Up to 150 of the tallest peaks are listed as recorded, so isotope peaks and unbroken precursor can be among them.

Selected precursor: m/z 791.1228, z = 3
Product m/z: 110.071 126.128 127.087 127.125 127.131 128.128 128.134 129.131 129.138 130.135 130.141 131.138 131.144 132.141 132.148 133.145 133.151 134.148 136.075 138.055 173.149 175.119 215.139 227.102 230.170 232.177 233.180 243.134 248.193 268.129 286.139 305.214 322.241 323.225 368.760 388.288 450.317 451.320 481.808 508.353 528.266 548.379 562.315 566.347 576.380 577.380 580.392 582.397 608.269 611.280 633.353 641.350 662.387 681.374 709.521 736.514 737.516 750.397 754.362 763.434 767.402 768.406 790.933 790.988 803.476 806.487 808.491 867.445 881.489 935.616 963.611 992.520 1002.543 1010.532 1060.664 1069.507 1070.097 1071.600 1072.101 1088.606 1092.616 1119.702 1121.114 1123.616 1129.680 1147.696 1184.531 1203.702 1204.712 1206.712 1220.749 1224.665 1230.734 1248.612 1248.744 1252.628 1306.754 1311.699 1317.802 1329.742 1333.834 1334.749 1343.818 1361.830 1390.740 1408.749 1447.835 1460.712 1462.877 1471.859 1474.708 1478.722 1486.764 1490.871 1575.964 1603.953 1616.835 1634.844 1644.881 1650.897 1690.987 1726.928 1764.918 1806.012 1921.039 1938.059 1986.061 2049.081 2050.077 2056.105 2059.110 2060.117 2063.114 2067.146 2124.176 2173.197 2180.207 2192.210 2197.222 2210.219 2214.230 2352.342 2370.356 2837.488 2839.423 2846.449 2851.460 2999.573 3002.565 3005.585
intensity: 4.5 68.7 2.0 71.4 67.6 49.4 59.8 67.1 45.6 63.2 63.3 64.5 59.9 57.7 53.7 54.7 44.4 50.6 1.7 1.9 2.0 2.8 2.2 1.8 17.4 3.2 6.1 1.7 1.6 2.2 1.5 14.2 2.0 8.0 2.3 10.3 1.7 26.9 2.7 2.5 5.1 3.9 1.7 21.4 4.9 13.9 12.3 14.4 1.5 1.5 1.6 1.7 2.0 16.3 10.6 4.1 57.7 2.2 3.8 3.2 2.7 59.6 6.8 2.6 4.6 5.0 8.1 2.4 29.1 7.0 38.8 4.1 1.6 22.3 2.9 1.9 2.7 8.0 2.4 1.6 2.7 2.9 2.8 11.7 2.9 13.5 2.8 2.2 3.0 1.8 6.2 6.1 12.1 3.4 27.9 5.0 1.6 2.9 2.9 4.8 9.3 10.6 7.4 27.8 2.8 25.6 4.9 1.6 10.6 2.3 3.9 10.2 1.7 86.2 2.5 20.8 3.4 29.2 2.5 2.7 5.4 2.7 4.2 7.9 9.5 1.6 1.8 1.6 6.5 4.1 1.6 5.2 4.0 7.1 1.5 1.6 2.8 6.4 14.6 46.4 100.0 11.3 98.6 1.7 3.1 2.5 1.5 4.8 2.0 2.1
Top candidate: [TMTpro]-K[TMTpro]PEPSTLEISDDK[TMTpro]
How sure: 99%
Theoretical neutral mass: 2370.3464 Da
Matched intensity: 73%
Cleavages seen: 11 of 12
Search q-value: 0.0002
Precursor neutral mass: 2370.347 Da
Ions assigned: 451.320 (y1); 566.347 (y2); 681.374 (y3); 768.406 (y4); 881.489 (y5); 1010.532 (y6); 1123.616 (y7); 562.315 (y7^2); 1224.665 (y8); 1311.699 (y9); 1408.749 (y10); 1634.844 (y12); 737.516 (b1); 963.611 (b3); 1060.664 (b4); 1147.696 (b5); 1248.744 (b6); 1361.830 (b7); 1490.871 (b8); 1603.953 (b9); 1690.987 (b10); 1806.012 (b11); 1921.039 (b12); 750.397 (y4-18); 992.520 (y6-18); 1390.740 (y10-18); 1616.835 (y12-18); 1129.680 (b5-18); 1230.734 (b6-18); 1343.818 (b7-18); 709.521 (a1); 935.616 (a3); 1119.702 (a5); 1220.749 (a6); 1333.834 (a7); 1462.877 (a8); 1575.964 (a9); 215.139 (internal TL); 227.102 (internal PE); 243.134 (internal LE); 268.129 (internal PST-18); 286.139 (internal PST); 528.266 (internal PSTLE); 641.350 (internal PSTLEI); 305.214 (cleaved tag); 126.128 (reporter); 127.125 (reporter); 127.131 (reporter); 128.128 (reporter); 128.134 (reporter); 129.131 (reporter); 129.138 (reporter); 130.135 (reporter); 130.141 (reporter); 131.138 (reporter); 131.144 (reporter); 132.141 (reporter); 132.148 (reporter); 133.145 (reporter); 133.151 (reporter); 134.148 (reporter)

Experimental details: Species: Rattus norvegicus. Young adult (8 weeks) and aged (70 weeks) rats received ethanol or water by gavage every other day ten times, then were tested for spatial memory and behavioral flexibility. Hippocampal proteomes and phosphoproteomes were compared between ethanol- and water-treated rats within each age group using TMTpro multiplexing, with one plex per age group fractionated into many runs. The sample: material: hippocampus; time: young adult (8 weeks old at start); tmt mix: ethanol gavage and water gavage rats; fraction: 24. Protein cleavage by trypsin. Instrument for these spectra: Q Exactive HF.